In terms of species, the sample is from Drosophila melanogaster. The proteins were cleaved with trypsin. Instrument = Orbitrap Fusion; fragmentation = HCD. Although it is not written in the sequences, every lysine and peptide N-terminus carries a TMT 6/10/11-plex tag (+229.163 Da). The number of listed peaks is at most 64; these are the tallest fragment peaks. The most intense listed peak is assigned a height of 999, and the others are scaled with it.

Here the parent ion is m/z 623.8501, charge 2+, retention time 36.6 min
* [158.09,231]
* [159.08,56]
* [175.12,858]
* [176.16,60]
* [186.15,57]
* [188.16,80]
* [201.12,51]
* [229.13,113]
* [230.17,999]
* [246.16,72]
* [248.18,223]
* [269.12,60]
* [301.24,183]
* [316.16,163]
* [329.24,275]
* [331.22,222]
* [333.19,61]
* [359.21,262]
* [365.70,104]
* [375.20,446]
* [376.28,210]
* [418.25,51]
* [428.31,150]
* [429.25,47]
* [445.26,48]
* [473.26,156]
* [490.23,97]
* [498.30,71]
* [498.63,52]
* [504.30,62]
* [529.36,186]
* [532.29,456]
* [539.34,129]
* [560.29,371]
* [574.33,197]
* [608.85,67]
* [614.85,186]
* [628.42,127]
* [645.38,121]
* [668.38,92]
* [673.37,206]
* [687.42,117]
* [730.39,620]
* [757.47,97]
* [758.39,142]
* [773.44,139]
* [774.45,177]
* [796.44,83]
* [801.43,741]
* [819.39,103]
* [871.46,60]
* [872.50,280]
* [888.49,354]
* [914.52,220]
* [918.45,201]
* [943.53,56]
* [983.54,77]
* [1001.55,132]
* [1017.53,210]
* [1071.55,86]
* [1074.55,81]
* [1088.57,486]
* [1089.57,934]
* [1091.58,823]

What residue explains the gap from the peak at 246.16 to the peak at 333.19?
A residue mass of 87.03, that of serine (S), matches the observed gap of 87.03.

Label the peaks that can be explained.
| m/z | ion |
|---|---|
| 175.12 | y1 |
| 246.16 | y2 |
| 333.19 | y3 |
| 574.33 | y6 |
| 687.42 | y7 |
| 774.45 | y8 |
| 888.49 | y9 |
| 359.21 | b1 |
| 473.26 | b2 |
| 560.29 | b3 |
| 673.37 | b4 |
| 730.39 | b5 |
| 801.43 | b6 |
| 914.52 | b7 |
| 1001.55 | b8 |
| 158.09 | y1-NH3 |
| 229.13 | y2-NH3 |
| 316.16 | y3-NH3 |
| 429.25 | y4-NH3 |
| 871.46 | y9-NH3 |
| 983.54 | b8-H2O |
| 331.22 | a1 |
| 445.26 | a2 |
| 532.29 | a3 |
| 645.38 | a4 |
| 773.44 | a6 |
| 614.85 | parent-H2O(2+) |
| 159.08 | int(SA) |
| 201.12 | int(SI) |
| 230.17 | intact tag |

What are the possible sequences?
ENSIGALSAR (prob. 99%)

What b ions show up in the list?
b1, b2, b3, b4, b5, b6, b7 and b8.

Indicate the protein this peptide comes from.
Uncharacterized protein, isoform A (Dmel\CG10226, Q9VRW2), residues 840 to 849; number of other genes with the same peptide: 2.

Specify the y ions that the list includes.
y1, y2, y3, y6, y7, y8 and y9.

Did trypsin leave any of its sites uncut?
The peptide contains none.